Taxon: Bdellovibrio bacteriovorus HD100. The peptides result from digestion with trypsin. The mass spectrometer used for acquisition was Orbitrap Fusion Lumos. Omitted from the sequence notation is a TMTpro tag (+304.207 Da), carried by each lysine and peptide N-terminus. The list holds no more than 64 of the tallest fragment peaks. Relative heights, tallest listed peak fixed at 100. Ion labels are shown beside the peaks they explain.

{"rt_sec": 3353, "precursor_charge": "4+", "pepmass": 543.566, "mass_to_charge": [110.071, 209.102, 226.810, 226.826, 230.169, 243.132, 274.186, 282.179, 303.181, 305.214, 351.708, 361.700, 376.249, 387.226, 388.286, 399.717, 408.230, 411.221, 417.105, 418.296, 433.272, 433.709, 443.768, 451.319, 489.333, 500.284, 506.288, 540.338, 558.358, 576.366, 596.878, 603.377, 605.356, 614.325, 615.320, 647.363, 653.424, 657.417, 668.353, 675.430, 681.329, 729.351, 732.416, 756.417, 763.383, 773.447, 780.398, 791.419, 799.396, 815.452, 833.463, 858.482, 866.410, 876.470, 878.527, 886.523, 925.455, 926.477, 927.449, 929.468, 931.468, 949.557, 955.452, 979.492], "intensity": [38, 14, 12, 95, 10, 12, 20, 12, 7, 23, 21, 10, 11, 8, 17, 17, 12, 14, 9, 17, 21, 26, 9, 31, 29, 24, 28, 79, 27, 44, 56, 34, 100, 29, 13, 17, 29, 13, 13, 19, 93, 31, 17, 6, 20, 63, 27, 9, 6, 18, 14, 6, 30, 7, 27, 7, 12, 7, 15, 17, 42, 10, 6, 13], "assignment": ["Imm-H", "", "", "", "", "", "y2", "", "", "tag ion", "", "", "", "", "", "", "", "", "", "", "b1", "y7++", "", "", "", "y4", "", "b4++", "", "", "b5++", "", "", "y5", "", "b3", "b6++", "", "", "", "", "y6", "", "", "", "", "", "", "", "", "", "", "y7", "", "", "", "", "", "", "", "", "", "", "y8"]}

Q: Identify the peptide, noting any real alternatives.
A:
#1 QVDKILHDNPEVR - near certain, 99%